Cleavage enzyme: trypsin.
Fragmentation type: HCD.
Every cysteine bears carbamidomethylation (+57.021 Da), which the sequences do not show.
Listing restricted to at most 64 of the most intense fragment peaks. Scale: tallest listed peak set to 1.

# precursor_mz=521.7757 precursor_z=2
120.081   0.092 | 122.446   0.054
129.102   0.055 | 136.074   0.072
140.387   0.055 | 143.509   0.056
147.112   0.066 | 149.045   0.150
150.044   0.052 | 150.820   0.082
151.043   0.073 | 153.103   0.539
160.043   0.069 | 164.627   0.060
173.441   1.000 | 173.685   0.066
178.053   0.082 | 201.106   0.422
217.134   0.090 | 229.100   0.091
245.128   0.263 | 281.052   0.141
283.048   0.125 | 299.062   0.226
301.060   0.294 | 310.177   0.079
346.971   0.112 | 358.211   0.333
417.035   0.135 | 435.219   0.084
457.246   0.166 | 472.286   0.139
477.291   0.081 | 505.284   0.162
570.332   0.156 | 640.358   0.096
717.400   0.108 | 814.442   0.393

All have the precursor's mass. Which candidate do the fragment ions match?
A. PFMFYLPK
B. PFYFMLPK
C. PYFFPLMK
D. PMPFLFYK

D fits best. Matching b and y ions: 2 for A, 2 for B, 1 for C and 7 for D.

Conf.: 99%
Labelled peaks: y1 147.112 | y2 310.177 | y3 457.246 | y4 570.332 | y5 717.400 | y6 814.442 | b2 229.100 | y1-18 129.102 | a2 201.106 | PFL internal 358.211 | PFLF internal 505.284 | F immonium 120.081 | Y immonium 136.074